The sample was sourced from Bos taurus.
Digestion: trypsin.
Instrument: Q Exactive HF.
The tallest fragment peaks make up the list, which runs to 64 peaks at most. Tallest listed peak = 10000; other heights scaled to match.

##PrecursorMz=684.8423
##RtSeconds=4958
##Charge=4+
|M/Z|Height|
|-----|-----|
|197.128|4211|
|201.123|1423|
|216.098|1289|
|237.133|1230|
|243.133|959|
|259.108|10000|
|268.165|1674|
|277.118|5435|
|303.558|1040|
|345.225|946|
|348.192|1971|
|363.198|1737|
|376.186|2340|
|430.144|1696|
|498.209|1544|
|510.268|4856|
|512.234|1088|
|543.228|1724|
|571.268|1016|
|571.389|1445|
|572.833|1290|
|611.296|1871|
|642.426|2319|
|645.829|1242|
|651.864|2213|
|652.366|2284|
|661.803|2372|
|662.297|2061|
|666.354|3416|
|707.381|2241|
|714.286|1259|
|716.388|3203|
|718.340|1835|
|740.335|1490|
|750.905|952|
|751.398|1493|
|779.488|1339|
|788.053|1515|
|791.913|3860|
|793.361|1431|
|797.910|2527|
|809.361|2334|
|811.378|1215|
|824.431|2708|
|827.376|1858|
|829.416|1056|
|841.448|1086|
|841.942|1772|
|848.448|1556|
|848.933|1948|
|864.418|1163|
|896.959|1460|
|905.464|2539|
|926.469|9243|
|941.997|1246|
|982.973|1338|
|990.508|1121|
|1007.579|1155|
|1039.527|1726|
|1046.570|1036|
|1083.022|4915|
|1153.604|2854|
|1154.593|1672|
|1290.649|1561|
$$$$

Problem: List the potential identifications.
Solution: (+42.01)-SFVPVAEDSDFPIHNLPYGVFSTR, probability 0.90

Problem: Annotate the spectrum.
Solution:
- y(3), 363.198
- y(4), 510.268
- y(6), 666.354
- y(7), 829.416
- y(8), 926.469
- y(10), 1153.604
- y(11), 1290.649
- y(11) 2+, 645.829
- y(13) 2+, 750.905
- y(14) 2+, 824.431
- y(17) 2+, 982.973
- y(19) 2+, 1083.022
- b(2), 277.118
- b(3), 376.186
- b(2)-H2O, 259.108
- a(3), 348.192
- internal VP, 197.128
- internal PVA, 268.165
- internal PVAED, 512.234

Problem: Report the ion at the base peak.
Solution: m/z 259.108, ion b(2)-H2O, the first 2 residues (SF), charge 1+ after loss of water.

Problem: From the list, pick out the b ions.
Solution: b2 and b3.

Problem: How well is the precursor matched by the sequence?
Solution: Expected m/z 684.8381; deviation +6.2 ppm.

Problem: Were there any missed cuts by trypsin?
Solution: The peptide contains none.